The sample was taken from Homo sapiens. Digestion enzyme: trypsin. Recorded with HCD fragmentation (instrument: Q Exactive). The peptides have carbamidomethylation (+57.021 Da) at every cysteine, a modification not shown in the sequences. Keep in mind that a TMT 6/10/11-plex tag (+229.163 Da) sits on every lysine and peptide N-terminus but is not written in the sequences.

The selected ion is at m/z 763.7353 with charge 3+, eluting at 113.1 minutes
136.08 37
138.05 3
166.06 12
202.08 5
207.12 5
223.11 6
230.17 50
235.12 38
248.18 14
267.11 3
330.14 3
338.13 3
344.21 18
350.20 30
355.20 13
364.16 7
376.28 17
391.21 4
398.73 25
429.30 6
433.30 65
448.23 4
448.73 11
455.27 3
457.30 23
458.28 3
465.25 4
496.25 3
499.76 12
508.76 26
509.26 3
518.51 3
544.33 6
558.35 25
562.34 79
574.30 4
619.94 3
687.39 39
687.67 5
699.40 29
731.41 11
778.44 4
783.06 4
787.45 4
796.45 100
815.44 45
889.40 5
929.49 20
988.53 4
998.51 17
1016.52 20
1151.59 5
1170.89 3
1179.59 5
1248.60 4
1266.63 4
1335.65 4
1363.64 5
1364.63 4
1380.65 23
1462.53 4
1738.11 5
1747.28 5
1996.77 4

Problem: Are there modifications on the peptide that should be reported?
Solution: No.

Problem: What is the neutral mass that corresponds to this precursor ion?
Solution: 2288.184 Da; that is (m/z − 1.00728) times 3.

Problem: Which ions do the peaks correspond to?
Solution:
376.28	y1
433.30	y2
562.34	y3
699.40	y4
350.20	y4++
796.45	y5
398.73	y5++
455.27	y6++
344.21	b1
457.30	b2
558.35	b3
687.39	b4
815.44	b5
929.49	b6
1016.52	b7
1179.59	b8
1266.63	b9
1380.65	b10
544.33	y3-H2O
778.44	y5-H2O
998.51	b7-H2O
1248.60	b9-H2O
1363.64	b10-NH3
429.30	a2
787.45	a5
988.53	a7
1151.59	a8
202.08	int NS
207.12	int PH-CO
235.12	int PH
267.11	int HE
330.14	int QNS
338.13	int SYS
364.16	int PHE
136.08	Y immonium
230.17	tag ion

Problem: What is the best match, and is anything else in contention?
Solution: {"NLTEQNSYSNIPHEGK": 0.99}